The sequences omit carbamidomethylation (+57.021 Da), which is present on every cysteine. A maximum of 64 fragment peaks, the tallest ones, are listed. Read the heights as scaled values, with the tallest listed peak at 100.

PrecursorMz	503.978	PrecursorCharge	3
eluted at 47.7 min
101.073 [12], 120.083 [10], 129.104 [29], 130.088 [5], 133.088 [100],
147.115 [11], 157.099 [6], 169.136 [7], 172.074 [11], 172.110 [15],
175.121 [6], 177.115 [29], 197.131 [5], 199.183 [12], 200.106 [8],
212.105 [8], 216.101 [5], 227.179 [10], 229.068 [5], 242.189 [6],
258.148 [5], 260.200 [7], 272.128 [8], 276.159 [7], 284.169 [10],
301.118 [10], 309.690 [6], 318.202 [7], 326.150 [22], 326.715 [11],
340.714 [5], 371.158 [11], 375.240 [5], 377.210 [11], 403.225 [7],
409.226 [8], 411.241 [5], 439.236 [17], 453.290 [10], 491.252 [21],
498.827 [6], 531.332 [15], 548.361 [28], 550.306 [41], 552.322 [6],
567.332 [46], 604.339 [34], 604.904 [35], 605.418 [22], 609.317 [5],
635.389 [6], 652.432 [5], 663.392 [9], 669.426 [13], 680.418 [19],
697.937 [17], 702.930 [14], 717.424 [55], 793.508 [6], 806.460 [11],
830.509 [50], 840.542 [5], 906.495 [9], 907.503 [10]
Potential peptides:
1. KIPNNILLLNTEK (confidence 99%)
Chemical formula: C68H120N18O20
Theoretical neutral mass: 1508.8926 Da
Share of listed intensity explained: 44%
Precursor neutral mass: 1508.912 Da
Fragment matches:
- 129.104: y1-H2O+
- 130.088: y1-NH3+
- 147.115: y1+
- 242.189: b2+
- 258.148: y2-H2O+
- 276.159: y2+
- 284.169: b5++
- 326.150: PNN internal
- 340.714: b6++
- 377.210: y3+
- 439.236: IPNN internal
- 453.290: b4+
- 491.252: y4+
- 550.306: b5-NH3+
- 552.322: PNNIL internal
- 567.332: b5+
- 604.339: y5+
- 663.392: b6-NH3+
- 680.418: b6+
- 717.424: y6+
- 793.508: b7+
- 830.509: y7+

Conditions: Recorded for this sample: material: bacterial cells; medium: meat simulation medium; time: exponential growth phase. The protease here was trypsin. Note that the data were acquired on Q Exactive HF-X with HCD fragmentation.